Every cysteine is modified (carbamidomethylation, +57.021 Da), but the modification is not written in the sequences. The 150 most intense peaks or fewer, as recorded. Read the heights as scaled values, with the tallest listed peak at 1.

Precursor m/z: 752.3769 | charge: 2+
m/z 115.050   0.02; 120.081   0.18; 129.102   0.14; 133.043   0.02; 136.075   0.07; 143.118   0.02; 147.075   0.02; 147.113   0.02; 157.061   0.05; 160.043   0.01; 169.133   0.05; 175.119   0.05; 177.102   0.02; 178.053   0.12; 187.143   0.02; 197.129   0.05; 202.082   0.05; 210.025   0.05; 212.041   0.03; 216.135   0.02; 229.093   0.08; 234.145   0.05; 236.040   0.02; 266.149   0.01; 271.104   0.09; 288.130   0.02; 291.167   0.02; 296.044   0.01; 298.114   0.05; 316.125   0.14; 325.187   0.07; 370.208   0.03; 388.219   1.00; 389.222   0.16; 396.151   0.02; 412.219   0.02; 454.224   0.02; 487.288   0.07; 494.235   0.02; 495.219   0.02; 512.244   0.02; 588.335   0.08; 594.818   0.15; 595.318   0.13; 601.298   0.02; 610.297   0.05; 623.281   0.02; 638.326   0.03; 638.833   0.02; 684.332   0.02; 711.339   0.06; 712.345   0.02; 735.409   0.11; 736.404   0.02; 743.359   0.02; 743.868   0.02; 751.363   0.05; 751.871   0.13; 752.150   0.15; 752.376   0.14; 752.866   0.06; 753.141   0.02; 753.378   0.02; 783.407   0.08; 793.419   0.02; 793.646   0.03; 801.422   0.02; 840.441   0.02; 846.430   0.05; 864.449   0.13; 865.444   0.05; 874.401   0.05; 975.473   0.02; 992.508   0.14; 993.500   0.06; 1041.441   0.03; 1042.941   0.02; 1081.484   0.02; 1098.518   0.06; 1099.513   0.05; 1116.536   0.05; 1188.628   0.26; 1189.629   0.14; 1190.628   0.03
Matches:
* GGNSPVQEFTVPGSK	0.99
Molecular formula: C65H102N18O23
Calculated monoisotopic mass: 1502.7365 Da
Error: +1.8 ppm
Bond coverage: 12 of 14
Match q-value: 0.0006
Source protein: Fibronectin (FN1, P02751)
Location: 1577-1591
Measured neutral mass: 1502.739 Da
Peptide ends: one end was not made by the enzyme
Ions assigned: 115.050 b2, 120.081 imm(F), 129.102 y1-H2O, 147.113 y1, 169.133 internal PV-CO, 197.129 internal PV, 202.082 internal NS, 216.135 y2-H2O, 229.093 b3, 234.145 y2, 288.130 a4, 291.167 y3, 298.114 b4-H2O, 316.125 b4, 325.187 internal PVQ, 370.208 y4-H2O, 388.219 y4, 389.222 y4 isotope, 396.151 b5-NH3, 412.219 internal SPVQ, 487.288 y5, 494.235 b6-H2O, 495.219 b6-NH3, 512.244 b6, 588.335 y6, 594.818 y11++, 595.318 y11++ isotope, 601.298 internal PVQEF, 623.281 b7-NH3, 638.326 y12++, 638.833 y12++ isotope, 735.409 y7, 743.868 parent-NH3++, 752.376 parent++, 846.430 y8-H2O, 864.449 y8, 975.473 y9-NH3, 992.508 y9, 1098.518 b11-H2O, 1099.513 b11-H2O isotope, 1116.536 b11, 1188.628 y11, 1189.629 y11 isotope, 1190.628 y11 2nd isotope

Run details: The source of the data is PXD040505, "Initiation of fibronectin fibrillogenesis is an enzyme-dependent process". Material from Homo sapiens was analysed. Proteins were cut into peptides with trypsin. Fragmentation by HCD.